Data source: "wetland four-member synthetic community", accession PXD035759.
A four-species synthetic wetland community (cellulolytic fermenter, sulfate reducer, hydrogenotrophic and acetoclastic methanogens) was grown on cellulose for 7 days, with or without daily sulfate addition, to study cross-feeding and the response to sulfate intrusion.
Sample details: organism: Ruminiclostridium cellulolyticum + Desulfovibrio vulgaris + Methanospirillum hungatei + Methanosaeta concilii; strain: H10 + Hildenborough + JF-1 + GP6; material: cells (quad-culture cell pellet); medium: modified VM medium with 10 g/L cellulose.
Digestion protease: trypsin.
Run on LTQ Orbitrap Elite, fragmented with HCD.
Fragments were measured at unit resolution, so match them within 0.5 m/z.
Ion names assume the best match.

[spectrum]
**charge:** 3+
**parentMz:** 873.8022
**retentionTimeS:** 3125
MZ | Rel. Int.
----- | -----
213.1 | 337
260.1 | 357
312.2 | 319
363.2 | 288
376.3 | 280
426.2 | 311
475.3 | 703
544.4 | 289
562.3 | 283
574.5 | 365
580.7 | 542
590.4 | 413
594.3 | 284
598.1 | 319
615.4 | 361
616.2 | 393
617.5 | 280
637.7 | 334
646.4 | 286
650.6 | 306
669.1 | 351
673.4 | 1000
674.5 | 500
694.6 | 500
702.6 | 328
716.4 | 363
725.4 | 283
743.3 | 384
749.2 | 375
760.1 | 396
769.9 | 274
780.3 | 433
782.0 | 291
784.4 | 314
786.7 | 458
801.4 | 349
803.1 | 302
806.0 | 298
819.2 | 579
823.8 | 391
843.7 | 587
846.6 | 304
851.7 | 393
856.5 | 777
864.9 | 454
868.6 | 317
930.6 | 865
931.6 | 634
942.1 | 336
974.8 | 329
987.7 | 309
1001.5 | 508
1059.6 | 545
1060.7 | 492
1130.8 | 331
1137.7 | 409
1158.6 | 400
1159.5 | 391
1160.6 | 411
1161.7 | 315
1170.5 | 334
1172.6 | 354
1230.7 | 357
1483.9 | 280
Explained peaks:
673.4,y7+
930.6,y10+
475.3,b4+
931.6,y10+ M+1
843.7,y9+
1059.6,y11+
674.5,y7+ M+1
786.7,y8+
616.2,y6+
574.5,b5+
260.1,y2+
1172.6,y12+
702.6,b6+
1483.9,y15+
Candidates, best first:
- VDFLVQGTIYPDVIESGIGDAAVIK, 99%
Modifications: none; Precursor error: +0.2 ppm; Matched intensity: 29%; Backbone bonds with an ion: 12 of 24; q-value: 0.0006; Source protein: GMP synthase [glutamine-hydrolyzing] (guaA, B8I4P0); Position in protein: 317-341; Measured neutral mass: 2618.385 Da; Residues whose order the peaks leave open: V1-L4, G7-Y10, P11-V13, D20-V23, I24-K25